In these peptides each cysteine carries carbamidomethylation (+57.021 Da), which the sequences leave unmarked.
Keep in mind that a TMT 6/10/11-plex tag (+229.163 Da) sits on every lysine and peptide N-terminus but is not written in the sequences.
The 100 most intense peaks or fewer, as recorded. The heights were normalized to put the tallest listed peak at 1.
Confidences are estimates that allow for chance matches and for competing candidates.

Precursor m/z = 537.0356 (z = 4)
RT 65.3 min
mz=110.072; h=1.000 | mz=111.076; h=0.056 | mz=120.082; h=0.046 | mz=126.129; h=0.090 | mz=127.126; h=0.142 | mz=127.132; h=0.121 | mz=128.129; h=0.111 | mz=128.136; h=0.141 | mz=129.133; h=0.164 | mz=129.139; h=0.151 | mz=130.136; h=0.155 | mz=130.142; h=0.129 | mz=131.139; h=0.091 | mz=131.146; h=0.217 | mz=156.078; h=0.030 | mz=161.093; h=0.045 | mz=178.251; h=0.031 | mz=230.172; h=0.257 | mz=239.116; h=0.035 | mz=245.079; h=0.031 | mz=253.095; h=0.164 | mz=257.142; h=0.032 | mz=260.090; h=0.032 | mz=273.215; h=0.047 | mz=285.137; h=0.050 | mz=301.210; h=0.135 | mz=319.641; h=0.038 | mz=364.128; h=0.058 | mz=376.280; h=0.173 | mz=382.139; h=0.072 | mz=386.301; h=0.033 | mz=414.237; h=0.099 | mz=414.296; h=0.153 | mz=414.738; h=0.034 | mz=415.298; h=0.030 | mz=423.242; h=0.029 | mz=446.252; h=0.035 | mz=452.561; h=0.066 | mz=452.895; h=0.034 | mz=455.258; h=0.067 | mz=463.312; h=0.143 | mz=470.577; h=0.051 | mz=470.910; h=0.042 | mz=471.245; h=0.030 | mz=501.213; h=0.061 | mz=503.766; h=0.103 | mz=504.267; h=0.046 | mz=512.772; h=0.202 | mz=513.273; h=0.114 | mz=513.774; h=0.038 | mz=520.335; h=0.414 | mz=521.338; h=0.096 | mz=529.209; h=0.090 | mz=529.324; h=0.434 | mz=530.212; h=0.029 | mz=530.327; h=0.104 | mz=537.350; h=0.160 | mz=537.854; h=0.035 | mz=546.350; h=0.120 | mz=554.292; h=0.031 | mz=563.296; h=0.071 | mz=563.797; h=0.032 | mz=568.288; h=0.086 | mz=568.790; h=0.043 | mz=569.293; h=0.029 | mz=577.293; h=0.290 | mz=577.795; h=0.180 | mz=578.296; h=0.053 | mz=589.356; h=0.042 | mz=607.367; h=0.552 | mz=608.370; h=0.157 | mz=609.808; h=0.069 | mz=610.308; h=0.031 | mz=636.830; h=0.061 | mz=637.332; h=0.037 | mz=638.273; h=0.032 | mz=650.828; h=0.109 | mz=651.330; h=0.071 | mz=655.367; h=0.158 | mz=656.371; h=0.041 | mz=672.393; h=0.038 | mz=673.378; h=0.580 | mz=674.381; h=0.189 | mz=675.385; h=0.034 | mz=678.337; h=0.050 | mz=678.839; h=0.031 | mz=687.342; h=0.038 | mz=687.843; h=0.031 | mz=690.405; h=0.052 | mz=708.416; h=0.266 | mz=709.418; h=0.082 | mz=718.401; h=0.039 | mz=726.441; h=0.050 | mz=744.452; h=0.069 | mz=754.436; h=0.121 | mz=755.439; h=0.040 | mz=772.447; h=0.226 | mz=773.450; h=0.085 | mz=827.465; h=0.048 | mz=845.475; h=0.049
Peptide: no confident match
Observed mass: 2144.113 Da

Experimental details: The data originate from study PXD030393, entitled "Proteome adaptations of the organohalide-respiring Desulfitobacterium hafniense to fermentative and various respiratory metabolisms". Species of origin: Desulfitobacterium hafniense DCB-2. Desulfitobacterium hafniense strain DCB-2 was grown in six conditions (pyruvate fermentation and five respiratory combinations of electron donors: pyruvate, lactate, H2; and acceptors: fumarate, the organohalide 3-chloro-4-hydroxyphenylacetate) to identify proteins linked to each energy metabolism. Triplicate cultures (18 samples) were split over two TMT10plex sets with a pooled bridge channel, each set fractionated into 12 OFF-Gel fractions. Sample details: strain: DCB-2; material: cells; extract: OFF-Gel peptide fraction; fraction: 05. Cleaved with trypsin. Acquisition: HCD on Orbitrap Fusion Lumos.